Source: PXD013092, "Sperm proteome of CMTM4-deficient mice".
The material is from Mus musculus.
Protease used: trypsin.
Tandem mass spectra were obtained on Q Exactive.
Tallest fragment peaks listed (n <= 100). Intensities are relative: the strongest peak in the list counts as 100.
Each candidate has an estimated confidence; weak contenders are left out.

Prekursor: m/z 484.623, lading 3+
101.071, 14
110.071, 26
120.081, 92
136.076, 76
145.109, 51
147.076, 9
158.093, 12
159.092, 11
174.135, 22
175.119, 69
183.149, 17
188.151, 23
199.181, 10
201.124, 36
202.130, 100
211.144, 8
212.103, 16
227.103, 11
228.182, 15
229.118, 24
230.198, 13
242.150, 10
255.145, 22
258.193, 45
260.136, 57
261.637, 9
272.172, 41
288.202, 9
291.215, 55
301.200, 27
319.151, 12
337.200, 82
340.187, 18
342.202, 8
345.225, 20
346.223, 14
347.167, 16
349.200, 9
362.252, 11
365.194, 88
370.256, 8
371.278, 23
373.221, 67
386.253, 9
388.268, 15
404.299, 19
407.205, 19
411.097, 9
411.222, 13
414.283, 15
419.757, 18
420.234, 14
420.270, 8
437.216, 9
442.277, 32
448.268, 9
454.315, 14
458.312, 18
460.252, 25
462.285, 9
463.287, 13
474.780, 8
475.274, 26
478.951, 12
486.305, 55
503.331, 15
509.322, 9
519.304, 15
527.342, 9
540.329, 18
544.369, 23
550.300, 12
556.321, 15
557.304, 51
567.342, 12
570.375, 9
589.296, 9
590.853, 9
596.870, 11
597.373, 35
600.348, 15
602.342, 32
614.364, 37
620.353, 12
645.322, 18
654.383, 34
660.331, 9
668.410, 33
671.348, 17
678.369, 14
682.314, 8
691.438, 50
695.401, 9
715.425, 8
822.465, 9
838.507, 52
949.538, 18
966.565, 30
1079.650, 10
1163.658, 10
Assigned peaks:
- 101.071: immonium Q
- 120.081: immonium F
- 145.109: tag ion
- 158.093: y1-NH3
- 175.119: y1
- 255.145: y2-NH3
- 260.136: b1
- 272.172: y2
- 345.225: a2
- 346.223: y4²⁺
- 373.221: b2
- 419.757: y5²⁺
- 458.312: a3
- 475.274: y6-NH3²⁺
- 478.951: parent-NH3³⁺
- 486.305: b3
- 527.342: y3-NH3
- 540.329: y7²⁺
- 544.369: y3
- 567.342: int. FFK(+144.10)
- 590.853: b7²⁺
- 596.870: y8²⁺
- 614.364: b4
- 691.438: y4
- 695.401: int. QFFK(+144.10)
- 838.507: y5
- 949.538: y6-NH3
- 966.565: y6
- 1079.650: y7
ID: (+144.10)-DLLQFFK(+144.10)PR [99%]
Modified residues: an iTRAQ 4-plex tag on the N-terminus and an iTRAQ 4-plex tag on K7
Calculated monoisotopic mass: 1450.8540 Da
Backbone bonds with an ion: 8 of 8
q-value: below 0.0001
Species: Mus musculus
Observed mass: 1450.847 Da